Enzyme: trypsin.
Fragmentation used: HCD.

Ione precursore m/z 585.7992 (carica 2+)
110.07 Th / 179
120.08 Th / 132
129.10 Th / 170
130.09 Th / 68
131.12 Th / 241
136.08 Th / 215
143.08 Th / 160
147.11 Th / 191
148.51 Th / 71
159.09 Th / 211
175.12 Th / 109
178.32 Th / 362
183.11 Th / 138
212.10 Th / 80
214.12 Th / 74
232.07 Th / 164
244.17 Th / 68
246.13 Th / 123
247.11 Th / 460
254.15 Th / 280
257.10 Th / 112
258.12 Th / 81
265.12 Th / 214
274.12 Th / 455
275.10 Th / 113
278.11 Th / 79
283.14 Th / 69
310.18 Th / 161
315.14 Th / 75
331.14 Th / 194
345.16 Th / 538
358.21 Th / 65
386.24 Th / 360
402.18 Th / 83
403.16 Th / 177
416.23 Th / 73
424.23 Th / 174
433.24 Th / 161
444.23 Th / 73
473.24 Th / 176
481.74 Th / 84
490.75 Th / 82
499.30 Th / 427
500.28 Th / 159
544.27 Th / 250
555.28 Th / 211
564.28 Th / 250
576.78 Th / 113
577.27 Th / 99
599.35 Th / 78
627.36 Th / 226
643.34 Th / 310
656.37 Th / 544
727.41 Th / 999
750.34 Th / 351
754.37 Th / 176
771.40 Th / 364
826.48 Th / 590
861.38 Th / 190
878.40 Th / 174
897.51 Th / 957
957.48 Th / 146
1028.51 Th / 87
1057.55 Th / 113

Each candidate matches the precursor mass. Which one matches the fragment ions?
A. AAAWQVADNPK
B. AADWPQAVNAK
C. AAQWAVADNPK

Answer: A

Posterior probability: 0.99
Peak labels: 147.11 y1, 244.17 y2, 358.21 y3, 473.24 y4, 544.27 y5, 643.34 y6, 771.40 y7, 957.48 y8, 1028.51 y9, 143.08 b2, 214.12 b3, 129.10 y1-H2O, 130.09 y1-NH3, 754.37 y7-NH3, 159.09 immonium W
Probably mixed in: IC[+57.0215]AVAGVNPAAK, 2+, precursor 585.82. Ions: 274.12 b2, 345.16 b3, 386.24 y4, 444.23 b4, 500.28 y5, 599.35 y6, 656.37 y7, 727.41 y8, 826.48 y9, 897.51 y10, 1057.55 y11